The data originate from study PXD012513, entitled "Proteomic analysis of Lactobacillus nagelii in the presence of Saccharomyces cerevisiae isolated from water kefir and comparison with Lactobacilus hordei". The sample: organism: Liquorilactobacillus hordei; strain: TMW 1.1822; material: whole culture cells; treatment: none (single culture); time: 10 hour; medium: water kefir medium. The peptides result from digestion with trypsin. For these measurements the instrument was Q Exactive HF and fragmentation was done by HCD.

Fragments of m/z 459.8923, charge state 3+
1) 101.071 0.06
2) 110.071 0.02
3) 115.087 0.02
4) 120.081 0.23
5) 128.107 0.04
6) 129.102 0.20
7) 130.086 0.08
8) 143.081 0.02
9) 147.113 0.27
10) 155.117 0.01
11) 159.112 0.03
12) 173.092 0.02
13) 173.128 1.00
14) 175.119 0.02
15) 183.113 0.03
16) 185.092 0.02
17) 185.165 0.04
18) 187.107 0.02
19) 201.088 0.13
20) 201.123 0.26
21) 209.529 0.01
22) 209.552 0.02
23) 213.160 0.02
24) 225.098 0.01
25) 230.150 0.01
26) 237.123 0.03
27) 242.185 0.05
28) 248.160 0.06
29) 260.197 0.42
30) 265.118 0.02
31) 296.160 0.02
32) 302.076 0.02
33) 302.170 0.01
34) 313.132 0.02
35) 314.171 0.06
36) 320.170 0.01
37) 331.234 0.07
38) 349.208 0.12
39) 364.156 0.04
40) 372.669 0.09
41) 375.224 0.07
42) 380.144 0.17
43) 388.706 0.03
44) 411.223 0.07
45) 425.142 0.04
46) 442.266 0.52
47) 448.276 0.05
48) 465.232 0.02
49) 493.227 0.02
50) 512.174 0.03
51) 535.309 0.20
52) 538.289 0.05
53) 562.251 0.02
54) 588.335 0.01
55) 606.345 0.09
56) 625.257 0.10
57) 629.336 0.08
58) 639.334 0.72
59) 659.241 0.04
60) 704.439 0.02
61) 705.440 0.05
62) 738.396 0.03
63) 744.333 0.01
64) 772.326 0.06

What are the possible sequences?
ISHGDDFASVTTK
Conf.: high

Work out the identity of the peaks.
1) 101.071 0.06 [?]
2) 110.071 0.02 [imm H]
3) 115.087 0.02 [?]
4) 120.081 0.23 [imm F]
5) 128.107 0.04 [?]
6) 129.102 0.20 [y1-H2O]
7) 130.086 0.08 [y1-NH3]
8) 143.081 0.02 [?]
9) 147.113 0.27 [y1]
10) 155.117 0.01 [?]
11) 159.112 0.03 [internal SV-CO]
12) 173.092 0.02 [?]
13) 173.128 1.00 [a2]
14) 175.119 0.02 [?]
15) 183.113 0.03 [b2-H2O]
16) 185.092 0.02 [?]
17) 185.165 0.04 [?]
18) 187.107 0.02 [internal SV]
19) 201.088 0.13 [?]
20) 201.123 0.26 [b2]
21) 209.529 0.01 [?]
22) 209.552 0.02 [?]
23) 213.160 0.02 [?]
24) 225.098 0.01 [internal SH]
25) 230.150 0.01 [y2-H2O]
26) 237.123 0.03 [?]
27) 242.185 0.05 [?]
28) 248.160 0.06 [y2]
29) 260.197 0.42 [?]
30) 265.118 0.02 [?]
31) 296.160 0.02 [?]
32) 302.076 0.02 [?]
33) 302.170 0.01 [internal VTT]
34) 313.132 0.02 [b6++]
35) 314.171 0.06 [?]
36) 320.170 0.01 [b3-H2O]
37) 331.234 0.07 [?]
38) 349.208 0.12 [y3]
39) 364.156 0.04 [?]
40) 372.669 0.09 [?]
41) 375.224 0.07 [?]
42) 380.144 0.17 [?]
43) 388.706 0.03 [?]
44) 411.223 0.07 [?]
45) 425.142 0.04 [internal HGDD]
46) 442.266 0.52 [?]
47) 448.276 0.05 [y4]
48) 465.232 0.02 [?]
49) 493.227 0.02 [?]
50) 512.174 0.03 [?]
51) 535.309 0.20 [y5]
52) 538.289 0.05 [?]
53) 562.251 0.02 [?]
54) 588.335 0.01 [y6-H2O]
55) 606.345 0.09 [y6]
56) 625.257 0.10 [b6]
57) 629.336 0.08 [?]
58) 639.334 0.72 [?]
59) 659.241 0.04 [?]
60) 704.439 0.02 [?]
61) 705.440 0.05 [?]
62) 738.396 0.03 [?]
63) 744.333 0.01 [a7]
64) 772.326 0.06 [b7]

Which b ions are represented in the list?
b2, b6 and b7.

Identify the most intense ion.
m/z 173.128 is identified as a2, representing the first 2 residues (IS), charge 1+, minus CO.

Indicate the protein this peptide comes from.
Histidine phosphatase family protein (BSQ49_09980, A0A3Q8CE84, Liquorilactobacillus hordei), residues 118 to 130.

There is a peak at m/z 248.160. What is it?
The m/z 248.160 peak is y2, meaning the last 2 residues (TK), charge 1+.